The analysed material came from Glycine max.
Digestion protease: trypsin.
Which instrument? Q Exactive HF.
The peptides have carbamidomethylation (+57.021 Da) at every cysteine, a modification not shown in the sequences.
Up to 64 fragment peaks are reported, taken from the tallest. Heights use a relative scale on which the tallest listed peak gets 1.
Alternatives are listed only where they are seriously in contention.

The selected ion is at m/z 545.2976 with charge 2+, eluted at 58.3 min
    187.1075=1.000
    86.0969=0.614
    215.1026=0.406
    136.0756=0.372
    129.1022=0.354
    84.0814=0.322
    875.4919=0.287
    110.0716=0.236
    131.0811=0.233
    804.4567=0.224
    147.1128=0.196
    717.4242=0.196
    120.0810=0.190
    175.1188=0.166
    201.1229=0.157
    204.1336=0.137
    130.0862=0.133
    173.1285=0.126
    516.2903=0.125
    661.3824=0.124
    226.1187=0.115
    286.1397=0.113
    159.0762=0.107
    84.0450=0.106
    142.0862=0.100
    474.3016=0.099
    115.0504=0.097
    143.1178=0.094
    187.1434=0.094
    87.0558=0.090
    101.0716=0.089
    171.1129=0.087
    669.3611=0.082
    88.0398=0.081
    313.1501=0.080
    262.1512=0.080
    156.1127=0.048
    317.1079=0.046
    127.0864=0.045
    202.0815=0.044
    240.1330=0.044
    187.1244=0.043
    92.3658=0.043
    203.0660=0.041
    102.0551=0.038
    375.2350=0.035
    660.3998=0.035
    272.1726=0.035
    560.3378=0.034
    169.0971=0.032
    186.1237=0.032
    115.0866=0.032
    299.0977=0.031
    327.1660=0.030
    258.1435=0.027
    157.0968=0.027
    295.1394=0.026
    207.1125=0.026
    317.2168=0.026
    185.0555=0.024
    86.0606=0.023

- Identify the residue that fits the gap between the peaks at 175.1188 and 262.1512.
  The spacing of 87.0324 matches serine (S), whose residue mass is 87.0320.

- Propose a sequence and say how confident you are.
  DVASGSVVISR, almost certain, 99%

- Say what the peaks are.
  86.0969 → L/I immonium
88.0398 → a1
131.0811 → internal-AS-CO
143.1178 → internal-VA-CO
159.0762 → internal-AS
171.1129 → internal-VA
173.1285 → internal-IS-CO
175.1188 → y1
187.1075 → a2
201.1229 → internal-IS
215.1026 → b2
258.1435 → a3
262.1512 → y2
286.1397 → b3
375.2350 → y3
474.3016 → y4
660.3998 → y6
717.4242 → y7
804.4567 → y8
875.4919 → y9

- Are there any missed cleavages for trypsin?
  None.

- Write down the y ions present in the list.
  y1, y2, y3, y4, y6, y7, y8 and y9.

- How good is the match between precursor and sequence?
  Error in ppm: -1.8 (calculated m/z 545.2986).

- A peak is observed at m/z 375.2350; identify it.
  The ion observed at m/z 375.2350 is y3. It represents the last 3 residues (ISR), charge 1+.